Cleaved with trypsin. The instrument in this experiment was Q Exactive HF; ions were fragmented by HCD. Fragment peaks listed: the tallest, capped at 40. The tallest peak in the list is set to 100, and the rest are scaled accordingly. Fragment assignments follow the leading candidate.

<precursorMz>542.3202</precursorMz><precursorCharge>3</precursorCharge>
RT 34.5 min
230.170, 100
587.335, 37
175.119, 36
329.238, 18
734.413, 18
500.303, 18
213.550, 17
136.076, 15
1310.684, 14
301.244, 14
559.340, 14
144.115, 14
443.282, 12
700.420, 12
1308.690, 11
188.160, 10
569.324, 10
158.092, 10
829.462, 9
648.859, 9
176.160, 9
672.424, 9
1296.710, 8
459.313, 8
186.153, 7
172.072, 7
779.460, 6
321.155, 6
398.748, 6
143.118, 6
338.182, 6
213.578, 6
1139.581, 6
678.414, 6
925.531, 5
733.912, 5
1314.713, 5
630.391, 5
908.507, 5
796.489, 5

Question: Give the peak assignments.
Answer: y1 +R (175.119), y2 +Y (338.182), y4 +TK[+229.1629] (796.489), y4 2+ (398.748), y5 +E (925.531), y9 (1296.710), y9 2+ (648.859), b1 +[+229.1629]-V (329.238), b2 +N (443.282), b3 +G (500.303), b4 +S (587.335), b5 +L (700.420), b6 +E (829.462), y1-NH3 (158.092), y2-NH3 (321.155), y3-NH3 (678.414), y4-NH3 (779.460), y5-NH3 (908.507), b4-H2O (569.324), a1 (301.244), a4 (559.340), a5 (672.424), internal-NG (172.072), internal-TK[+229.1629] (459.313), immonium Y (136.076), whole tag (230.170)

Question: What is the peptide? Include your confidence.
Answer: [+229.1629]-VNGSLETK[+229.1629]YR
Estimated confidence: 0.99

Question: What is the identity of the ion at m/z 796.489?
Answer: The identity of the m/z 796.489 peak is y4: the last 4 residues (TKYR), charge 1+.

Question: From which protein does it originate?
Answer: Non-selective voltage-gated ion channel VDAC1 (Vdac1, Q60932), residues 67 to 76.

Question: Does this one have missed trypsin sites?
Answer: Number missed: 1, directly after K8.